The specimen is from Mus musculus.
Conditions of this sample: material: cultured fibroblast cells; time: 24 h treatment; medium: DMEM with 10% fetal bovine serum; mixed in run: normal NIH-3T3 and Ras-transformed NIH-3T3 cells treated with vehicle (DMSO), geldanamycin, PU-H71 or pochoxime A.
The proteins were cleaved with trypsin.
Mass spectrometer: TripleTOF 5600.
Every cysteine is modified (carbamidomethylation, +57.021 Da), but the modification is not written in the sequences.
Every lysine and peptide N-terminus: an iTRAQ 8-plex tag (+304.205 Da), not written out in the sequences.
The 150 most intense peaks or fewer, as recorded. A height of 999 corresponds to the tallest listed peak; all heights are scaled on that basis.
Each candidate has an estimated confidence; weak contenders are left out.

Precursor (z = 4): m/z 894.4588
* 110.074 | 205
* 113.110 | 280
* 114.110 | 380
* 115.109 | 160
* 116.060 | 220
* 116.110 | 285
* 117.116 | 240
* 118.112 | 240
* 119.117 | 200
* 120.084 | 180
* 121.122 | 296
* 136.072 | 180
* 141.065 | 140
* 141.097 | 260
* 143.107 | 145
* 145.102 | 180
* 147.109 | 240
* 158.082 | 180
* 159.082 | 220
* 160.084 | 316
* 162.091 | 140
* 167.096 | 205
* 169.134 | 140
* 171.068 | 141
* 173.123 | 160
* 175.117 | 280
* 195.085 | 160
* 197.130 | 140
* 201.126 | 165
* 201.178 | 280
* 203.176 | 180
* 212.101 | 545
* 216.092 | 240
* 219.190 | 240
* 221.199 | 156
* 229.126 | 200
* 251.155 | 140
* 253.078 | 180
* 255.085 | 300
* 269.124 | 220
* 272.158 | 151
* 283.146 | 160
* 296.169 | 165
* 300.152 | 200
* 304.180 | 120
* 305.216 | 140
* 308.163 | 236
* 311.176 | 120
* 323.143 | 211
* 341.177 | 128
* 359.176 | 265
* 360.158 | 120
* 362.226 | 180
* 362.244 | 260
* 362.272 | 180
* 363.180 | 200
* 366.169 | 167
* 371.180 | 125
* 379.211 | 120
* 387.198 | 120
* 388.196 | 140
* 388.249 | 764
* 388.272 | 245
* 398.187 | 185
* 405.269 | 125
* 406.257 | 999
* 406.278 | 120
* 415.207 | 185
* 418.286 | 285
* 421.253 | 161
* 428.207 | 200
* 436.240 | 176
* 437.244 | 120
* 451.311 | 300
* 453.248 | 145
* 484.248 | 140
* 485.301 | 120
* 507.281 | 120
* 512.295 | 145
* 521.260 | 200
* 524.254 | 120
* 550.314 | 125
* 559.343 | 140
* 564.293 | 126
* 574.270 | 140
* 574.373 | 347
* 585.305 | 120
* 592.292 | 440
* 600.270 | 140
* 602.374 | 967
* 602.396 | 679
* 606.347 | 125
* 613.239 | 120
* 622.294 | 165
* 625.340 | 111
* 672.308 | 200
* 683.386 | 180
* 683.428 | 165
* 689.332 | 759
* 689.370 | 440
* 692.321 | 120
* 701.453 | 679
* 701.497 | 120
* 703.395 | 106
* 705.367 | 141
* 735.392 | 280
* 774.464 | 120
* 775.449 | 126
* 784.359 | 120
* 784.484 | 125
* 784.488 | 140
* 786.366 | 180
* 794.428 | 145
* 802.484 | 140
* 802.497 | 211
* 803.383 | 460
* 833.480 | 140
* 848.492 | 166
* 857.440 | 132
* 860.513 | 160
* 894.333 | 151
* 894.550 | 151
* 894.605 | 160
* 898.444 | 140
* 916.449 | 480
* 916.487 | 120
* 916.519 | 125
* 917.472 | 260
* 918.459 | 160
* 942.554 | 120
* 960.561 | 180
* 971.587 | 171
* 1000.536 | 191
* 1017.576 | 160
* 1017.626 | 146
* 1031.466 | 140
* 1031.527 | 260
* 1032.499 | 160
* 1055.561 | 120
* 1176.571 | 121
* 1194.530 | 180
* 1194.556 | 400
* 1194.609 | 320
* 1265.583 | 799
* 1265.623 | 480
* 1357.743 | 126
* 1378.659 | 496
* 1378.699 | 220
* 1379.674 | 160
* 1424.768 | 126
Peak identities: 175.117: y1 +R; 363.180: y3 +GM; 521.260: y5 +SA; 592.292: y6 +A; 689.332: y7 +P; 803.383: y8 +N; 916.449: y9 +L; 1031.466: y10 +D; 1194.556: y11 +Y; 1265.583: y12 +A; 1378.659: y13 +L; 406.257: b1 +T; 602.374: b3 +PV; 701.453: b4 +V; 802.497: b5 +T; 960.561: b7 +GT; 1017.576: b8 +G; 574.270: y6-H2O; 672.308: y7-NH3; 786.366: y8-NH3; 898.444: y9-H2O; 485.301: b2-H2O; 683.428: b4-H2O; 784.488: b5-H2O; 942.554: b7-H2O; 1357.743: b11-H2O; 574.373: a3; 269.124: GPN internal; 300.152: LGE internal; 323.143: QGH internal; 110.074: H immonium; 113.110: tag reporter; 114.110: tag reporter; 115.109: tag reporter; 116.110: tag reporter; 117.116: tag reporter; 118.112: tag reporter; 119.117: tag reporter; 121.122: tag reporter
Proposed peptide: TPVVTGTGPNFSLGELQGHLAYDLNPASAGMR
Reliability: confident
Could also be: none
Modifications: only the fixed ones | Formula: C150[13C]7H248N43[15N]O49S | Theoretical neutral mass: 3573.8193 Da | Bond coverage: 17 of 31 | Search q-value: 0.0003 | From protein: Nuclear factor 1 C-type (Nfic, P70255) | Residues: 237-268 | Measured neutral mass: 3573.806 Da | Stretches of unproven order: P2-V3, G6-T7, P9-H19, S28-A29, G30-M31